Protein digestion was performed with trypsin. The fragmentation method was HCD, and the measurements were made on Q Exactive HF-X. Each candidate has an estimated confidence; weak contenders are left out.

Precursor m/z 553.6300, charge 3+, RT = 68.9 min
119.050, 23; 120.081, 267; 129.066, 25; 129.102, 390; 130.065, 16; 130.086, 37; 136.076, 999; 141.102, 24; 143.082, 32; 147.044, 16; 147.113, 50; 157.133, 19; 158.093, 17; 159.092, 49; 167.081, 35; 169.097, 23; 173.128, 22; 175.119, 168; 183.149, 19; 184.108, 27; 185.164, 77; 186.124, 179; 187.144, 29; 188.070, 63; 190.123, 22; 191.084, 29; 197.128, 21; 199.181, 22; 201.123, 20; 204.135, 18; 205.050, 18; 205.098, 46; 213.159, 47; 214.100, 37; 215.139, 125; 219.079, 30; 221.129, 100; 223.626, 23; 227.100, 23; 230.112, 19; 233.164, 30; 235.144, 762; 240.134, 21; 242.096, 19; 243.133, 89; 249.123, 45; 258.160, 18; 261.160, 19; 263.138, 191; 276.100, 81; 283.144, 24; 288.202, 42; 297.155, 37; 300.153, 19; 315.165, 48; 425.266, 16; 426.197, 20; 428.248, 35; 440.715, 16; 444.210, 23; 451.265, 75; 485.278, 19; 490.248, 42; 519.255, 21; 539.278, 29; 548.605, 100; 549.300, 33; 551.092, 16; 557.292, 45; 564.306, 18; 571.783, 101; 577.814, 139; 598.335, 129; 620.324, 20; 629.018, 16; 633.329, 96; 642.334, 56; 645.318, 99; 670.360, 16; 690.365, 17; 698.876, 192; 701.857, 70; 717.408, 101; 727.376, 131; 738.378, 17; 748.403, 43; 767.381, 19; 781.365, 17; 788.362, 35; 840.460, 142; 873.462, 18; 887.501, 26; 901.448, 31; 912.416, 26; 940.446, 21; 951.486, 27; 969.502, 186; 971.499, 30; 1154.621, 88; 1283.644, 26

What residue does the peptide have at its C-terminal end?
Arginine (R).

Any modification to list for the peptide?
Modifications to report: none.

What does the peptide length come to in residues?
Peptide length = 13 residues.

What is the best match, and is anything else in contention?
- YVLEGKELEFYLR, 99%

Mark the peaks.
175.119 y1+ | 288.202 y2+ | 451.265 y3+ | 598.335 y4+ | 727.376 y5+ | 840.460 y6+ | 969.502 y7+ | 549.300 y8++ | 1154.621 y9+ | 577.814 y9++ | 642.334 y10++ | 698.876 y11++ | 748.403 y12++ | 263.138 b2+ | 158.093 y1-NH3+ | 951.486 y7-H2O+ | 633.329 y10-H2O++ | 690.365 y11-NH3++ | 235.144 a2+ | 185.164 internal-VL-CO | 186.124 internal-GK | 213.159 internal-VL | 215.139 internal-LE-CO | 243.133 internal-LE | 297.155 internal-EGK-H2O | 300.153 internal-LEG | 315.165 internal-EGK | 428.248 internal-LEGK | 444.210 internal-EGKE | 120.081 Imm-F | 136.076 Imm-Y